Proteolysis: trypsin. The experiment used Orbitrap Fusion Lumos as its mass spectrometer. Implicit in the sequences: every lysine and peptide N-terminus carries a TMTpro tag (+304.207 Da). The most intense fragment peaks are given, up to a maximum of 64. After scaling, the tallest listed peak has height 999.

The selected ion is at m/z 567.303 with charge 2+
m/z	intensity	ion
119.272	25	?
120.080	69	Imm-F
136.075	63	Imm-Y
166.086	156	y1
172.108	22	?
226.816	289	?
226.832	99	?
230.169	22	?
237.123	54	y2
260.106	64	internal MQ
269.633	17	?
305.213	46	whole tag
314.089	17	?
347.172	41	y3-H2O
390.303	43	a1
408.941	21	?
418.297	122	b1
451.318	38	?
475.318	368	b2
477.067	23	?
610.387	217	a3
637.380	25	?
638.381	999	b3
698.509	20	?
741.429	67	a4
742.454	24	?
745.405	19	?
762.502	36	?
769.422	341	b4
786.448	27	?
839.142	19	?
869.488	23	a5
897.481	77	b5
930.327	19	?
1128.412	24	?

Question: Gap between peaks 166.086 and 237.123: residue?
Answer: Gap 71.037: alanine (A), residue mass 71.037.

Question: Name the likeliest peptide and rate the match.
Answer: LGYMQAF
Certainty: 0.99

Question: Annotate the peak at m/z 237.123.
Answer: The peak at m/z 237.123 is the ion y2, which here means the last 2 residues (AF), charge 1+.